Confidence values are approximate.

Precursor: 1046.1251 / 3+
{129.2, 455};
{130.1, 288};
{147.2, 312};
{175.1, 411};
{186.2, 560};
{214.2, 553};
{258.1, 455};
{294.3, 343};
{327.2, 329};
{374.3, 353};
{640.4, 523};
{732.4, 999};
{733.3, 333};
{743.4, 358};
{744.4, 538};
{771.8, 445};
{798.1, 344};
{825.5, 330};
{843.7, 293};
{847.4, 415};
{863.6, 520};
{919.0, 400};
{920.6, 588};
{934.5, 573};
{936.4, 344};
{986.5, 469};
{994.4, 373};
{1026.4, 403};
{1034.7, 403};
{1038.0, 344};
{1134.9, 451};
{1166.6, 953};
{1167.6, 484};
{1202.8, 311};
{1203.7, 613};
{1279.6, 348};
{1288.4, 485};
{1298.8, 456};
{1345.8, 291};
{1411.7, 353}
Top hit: KTRYDSGQDLDEEGMNMGDFDPNNIFK, probability 90%
Calculated mass: 3135.3550 Da | Explained intensity: 47% | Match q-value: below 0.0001 | Organism: Homo sapiens | Stretches of unproven order: K1-Q8, D9-D11, E12-G14, G18-D19, P22-I25
Ions assigned: [(732.4, "y6+"), (1166.6, "y10+"), (920.6, "b16++"), (640.4, "b11++"), (863.6, "b15++"), (1167.6, "y10+ 13C"), (129.2, "y1-H2O+"), (771.8, "y13++"), (847.4, "y7+"), (994.4, "y8+"), (1411.7, "y12+"), (1279.6, "b11+"), (798.1, "b14++"), (936.4, "b8+"), (294.3, "y2+"), (733.3, "y6+ 13C"), (147.2, "y1+"), (1202.8, "b21++")]

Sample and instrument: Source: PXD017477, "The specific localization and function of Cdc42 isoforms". The specimen is from Homo sapiens. Recorded for this sample: strain: HEK; material: cell lysate; extract: GFP-Trap immunoprecipitation, on-bead trypsin/LysC digest; time: 2 days after transfection. The protein sample was treated with trypsin for digestion. Instrument used: Orbitrap Fusion. Fragmentation used: HCD. Fragment tolerance: 0.5 m/z.